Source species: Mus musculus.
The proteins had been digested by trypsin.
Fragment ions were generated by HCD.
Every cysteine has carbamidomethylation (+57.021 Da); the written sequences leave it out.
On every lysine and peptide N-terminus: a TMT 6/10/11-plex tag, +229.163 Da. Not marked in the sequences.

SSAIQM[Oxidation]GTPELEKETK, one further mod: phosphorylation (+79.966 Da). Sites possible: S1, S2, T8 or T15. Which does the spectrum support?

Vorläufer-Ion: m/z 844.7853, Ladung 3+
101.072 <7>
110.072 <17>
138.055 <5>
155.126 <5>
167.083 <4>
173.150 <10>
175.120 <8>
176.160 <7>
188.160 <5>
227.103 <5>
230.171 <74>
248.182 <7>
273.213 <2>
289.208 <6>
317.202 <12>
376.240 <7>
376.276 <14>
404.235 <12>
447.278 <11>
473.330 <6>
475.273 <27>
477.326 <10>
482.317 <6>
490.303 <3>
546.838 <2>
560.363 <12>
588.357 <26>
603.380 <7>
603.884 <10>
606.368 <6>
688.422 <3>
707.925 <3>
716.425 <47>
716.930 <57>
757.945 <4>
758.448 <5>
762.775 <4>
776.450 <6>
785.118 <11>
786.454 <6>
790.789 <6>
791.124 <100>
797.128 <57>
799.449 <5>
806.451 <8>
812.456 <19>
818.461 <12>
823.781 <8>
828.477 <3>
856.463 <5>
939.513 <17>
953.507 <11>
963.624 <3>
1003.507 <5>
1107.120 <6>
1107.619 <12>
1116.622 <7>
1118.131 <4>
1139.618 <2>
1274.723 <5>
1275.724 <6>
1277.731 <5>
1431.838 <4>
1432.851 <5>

The modified residue is T8: SSAIQM[Oxidation]GT[Phospho]PELEKETK. The assignment to T8 agrees with b2 at 404.235 and b3 at 475.273, while the assignment to S2 does not. On the basis of b1 at 317.202, b2 at 404.235 and b3 at 475.273, the site that fits is T8, not S1. A fit to y2 at 477.326, y4²⁺ at 482.317 and y6²⁺ at 603.380 is obtained with T8 and not with T15.

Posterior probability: 0.99
Marked peaks: 230.171 (tag ion), 475.273 (b3), 588.357 (b4), 376.276 (y1), 560.363 (a4), 404.235 (b2), 317.202 (b1), 447.278 (a3), 603.884 (y6²⁺ 13C), 477.326 (y2), 603.380 (y6²⁺), 376.240 (a2), 101.072 (imm Q), 482.317 (y4²⁺), 786.454 (y10-H3PO4²⁺), 606.368 (y3), 289.208 (a1), 1003.507 (b8-H3PO4), 758.448 (y9-H3PO4²⁺ 13C), 1432.851 (y8 13C), 799.449 (b6-CH4SO), 1431.838 (y8), 757.945 (y9-H3PO4²⁺), 963.624 (y4), 546.838 (y5²⁺)